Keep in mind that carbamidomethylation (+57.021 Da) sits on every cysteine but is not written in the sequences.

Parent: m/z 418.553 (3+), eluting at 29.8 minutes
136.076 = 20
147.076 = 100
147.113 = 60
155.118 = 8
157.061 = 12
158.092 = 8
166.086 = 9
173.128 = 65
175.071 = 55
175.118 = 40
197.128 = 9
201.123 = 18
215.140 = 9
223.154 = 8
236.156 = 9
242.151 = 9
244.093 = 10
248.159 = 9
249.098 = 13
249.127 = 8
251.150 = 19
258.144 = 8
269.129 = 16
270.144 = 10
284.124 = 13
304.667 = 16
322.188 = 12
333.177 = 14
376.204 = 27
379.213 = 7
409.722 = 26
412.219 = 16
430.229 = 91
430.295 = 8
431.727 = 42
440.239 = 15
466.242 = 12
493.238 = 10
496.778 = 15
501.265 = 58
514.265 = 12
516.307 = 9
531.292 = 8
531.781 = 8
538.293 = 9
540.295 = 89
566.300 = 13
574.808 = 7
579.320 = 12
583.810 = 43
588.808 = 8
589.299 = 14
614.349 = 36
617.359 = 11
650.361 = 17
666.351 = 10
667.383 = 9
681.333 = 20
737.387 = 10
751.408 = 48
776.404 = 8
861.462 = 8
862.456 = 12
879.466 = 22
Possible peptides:
1. SSSIQHLAPGEK: 99%
Modified residues: none | Formula: C53H88N16O19 | Bond coverage: 10 of 11 | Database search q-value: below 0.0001
Labelled peaks:
136.076 = 20 <n/a>
147.076 = 100 <a2>
147.113 = 60 <y1>
155.118 = 8 <n/a>
157.061 = 12 <b2-H2O>
158.092 = 8 <n/a>
166.086 = 9 <n/a>
173.128 = 65 <internal-SI-CO>
175.071 = 55 <b2>
175.118 = 40 <n/a>
197.128 = 9 <n/a>
201.123 = 18 <internal-SI>
215.140 = 9 <n/a>
223.154 = 8 <internal-HL-CO>
236.156 = 9 <n/a>
242.151 = 9 <internal-IQ>
244.093 = 10 <b3-H2O>
248.159 = 9 <n/a>
249.098 = 13 <n/a>
249.127 = 8 <n/a>
251.150 = 19 <internal-HL>
258.144 = 8 <y2-H2O>
269.129 = 16 <n/a>
270.144 = 10 <n/a>
284.124 = 13 <internal-PGE>
304.667 = 16 <n/a>
322.188 = 12 <internal-HLA>
333.177 = 14 <y3>
376.204 = 27 <y7++>
379.213 = 7 <n/a>
409.722 = 26 <n/a>
412.219 = 16 <y4-H2O>
430.229 = 91 <y4>
430.295 = 8 <n/a>
431.727 = 42 <y8-NH3++>
440.239 = 15 <y8++>
466.242 = 12 <internal-SIQH>
493.238 = 10 <n/a>
496.778 = 15 <y9++>
501.265 = 58 <y5>
514.265 = 12 <n/a>
516.307 = 9 <n/a>
531.292 = 8 <y10-H2O++>
531.781 = 8 <y10-NH3++>
538.293 = 9 <n/a>
540.295 = 89 <y10++>
566.300 = 13 <n/a>
574.808 = 7 <y11-H2O++>
579.320 = 12 <n/a>
583.810 = 43 <y11++>
588.808 = 8 <n/a>
589.299 = 14 <n/a>
614.349 = 36 <y6>
617.359 = 11 <n/a>
650.361 = 17 <n/a>
666.351 = 10 <n/a>
667.383 = 9 <n/a>
681.333 = 20 <n/a>
737.387 = 10 <n/a>
751.408 = 48 <y7>
776.404 = 8 <n/a>
861.462 = 8 <y8-H2O>
862.456 = 12 <n/a>
879.466 = 22 <y8>

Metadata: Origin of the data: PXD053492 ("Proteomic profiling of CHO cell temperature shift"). Derived from Cricetulus griseus. Conditions of this sample: strain: CHO-K1 (monoclonal antibody producing); material: cells; medium: SFM-II; treatment: 37 °C (no shift). The proteins underwent trypsin digestion. Acquired on Orbitrap Eclipse with HCD.